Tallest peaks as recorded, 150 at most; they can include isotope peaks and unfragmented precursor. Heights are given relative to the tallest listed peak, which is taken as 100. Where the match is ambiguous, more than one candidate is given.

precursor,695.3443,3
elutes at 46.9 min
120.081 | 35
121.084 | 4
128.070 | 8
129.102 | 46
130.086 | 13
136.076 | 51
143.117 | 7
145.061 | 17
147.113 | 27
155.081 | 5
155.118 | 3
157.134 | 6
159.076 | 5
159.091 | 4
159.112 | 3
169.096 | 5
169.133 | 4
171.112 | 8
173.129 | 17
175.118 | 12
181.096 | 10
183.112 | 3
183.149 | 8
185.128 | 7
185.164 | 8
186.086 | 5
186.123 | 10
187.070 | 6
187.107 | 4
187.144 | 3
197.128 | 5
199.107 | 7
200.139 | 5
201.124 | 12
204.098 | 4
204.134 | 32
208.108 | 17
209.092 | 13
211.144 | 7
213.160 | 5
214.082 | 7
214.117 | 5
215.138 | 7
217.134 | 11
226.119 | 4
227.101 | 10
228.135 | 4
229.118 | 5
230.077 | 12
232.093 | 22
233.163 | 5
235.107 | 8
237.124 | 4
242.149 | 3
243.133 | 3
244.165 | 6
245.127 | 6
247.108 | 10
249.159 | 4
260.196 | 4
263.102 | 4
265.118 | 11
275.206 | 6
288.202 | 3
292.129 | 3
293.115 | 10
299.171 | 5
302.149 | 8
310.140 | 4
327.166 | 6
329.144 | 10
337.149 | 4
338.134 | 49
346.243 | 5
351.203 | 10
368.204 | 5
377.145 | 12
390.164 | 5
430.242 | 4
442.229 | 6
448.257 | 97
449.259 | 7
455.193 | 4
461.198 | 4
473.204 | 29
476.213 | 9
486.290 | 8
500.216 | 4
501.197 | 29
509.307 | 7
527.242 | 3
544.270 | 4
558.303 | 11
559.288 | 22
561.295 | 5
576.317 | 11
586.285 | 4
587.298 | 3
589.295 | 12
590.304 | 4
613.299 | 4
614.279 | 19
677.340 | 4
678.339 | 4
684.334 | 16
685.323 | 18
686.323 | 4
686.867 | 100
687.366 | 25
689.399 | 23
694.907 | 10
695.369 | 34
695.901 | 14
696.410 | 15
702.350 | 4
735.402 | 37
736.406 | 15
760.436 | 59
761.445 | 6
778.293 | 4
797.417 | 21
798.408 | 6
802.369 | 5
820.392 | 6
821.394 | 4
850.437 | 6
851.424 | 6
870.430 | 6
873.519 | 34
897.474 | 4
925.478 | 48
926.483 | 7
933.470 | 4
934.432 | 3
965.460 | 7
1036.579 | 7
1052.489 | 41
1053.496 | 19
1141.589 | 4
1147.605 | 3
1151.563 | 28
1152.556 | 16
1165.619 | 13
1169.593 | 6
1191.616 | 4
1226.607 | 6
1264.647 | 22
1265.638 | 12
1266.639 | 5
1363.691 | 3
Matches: {"SGSLFDNVLVSDDPEYAKK": "99%"}
Elemental formula: C92H142N22O33
Monoisotopic mass: 2083.0110 Da
Matched intensity: 29%
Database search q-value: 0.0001
Order not shown by the fragments: S1-G2, F5-N7, P14-E15
Assigned peaks:
136.076 imm. Y
129.102 y1-H2O
1052.489 y9
735.402 y6
120.081 imm. F
1151.563 y10
147.113 y1
1264.647 y11
232.093 b3
1053.496 y9 M+1
145.061 b2
1152.556 y10 M+1
736.406 y6 M+1
130.086 y1-NH3
589.295 internal PEYAK
377.145 internal FDN
329.144 internal DNV
476.213 internal FDNV
965.460 y8
509.307 y4
214.082 b3-H2O
442.229 internal DNVL
275.206 y2
820.392 b8
850.437 y7
870.430 y15²⁺
327.166 b4-H2O
802.369 b8-H2O
390.164 internal PEY
346.243 y3
368.204 y6²⁺
821.394 b8 M+1
590.304 internal PEYAK M+1
933.470 b9
121.084 imm. F M+1
204.098 a3
1363.691 y12
Probably mixed in: QPEYLAIQPFGK (2+, m/z 695.87): y2 204.134, b2 226.119, y3 351.203, y4 448.257, y5 576.317, y6 689.399, b6 702.350, y7 760.436, y8 873.519, y9 1036.579, y10 1165.619

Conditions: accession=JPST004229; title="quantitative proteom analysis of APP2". The sample was taken from Arabidopsis thaliana. Digestion of the proteins employed trypsin. Acquisition details: instrument Orbitrap Exploris 480, fragmentation HCD.